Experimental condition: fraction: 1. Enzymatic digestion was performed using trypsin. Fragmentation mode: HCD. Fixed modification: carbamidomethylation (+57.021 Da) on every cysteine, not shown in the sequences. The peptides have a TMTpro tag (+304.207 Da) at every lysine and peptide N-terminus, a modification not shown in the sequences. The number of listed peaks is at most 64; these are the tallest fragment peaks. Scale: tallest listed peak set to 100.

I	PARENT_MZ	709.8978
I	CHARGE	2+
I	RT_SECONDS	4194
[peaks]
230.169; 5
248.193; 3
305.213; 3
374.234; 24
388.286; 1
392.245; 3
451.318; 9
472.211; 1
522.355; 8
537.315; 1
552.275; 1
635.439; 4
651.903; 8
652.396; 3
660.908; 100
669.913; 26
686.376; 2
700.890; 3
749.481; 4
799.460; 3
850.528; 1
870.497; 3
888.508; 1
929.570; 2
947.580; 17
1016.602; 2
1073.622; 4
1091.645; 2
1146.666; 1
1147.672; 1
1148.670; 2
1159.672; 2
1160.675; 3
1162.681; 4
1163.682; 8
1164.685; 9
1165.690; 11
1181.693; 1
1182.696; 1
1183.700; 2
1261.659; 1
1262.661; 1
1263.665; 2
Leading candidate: S[Phospho]PTNLAK
ID confidence: firm
Other possibilities: none
Modifications: phosphorylation on S1; Chemical formula: C47[13C]14H106N11[15N]4O20P; Error: -1.2 ppm; Explained intensity: 54%; Bonds covered: 6 of 6; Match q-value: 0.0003; Observed mass: 1417.781 Da; Residues the ladder does not order: none
Annotation: 451.318: y1 | 522.355: y2 | 635.439: y3 | 749.481: y4 | 850.528: y5 | 947.580: y6 | 472.211: b1 | 929.570: y6-H2O | 686.376: b4-H3PO4 | 799.460: b5-H3PO4 | 870.497: b6-H3PO4 | 660.908: parent-H3PO4^2+ | 700.890: parent-H2O^2+ | 305.213: cleaved tag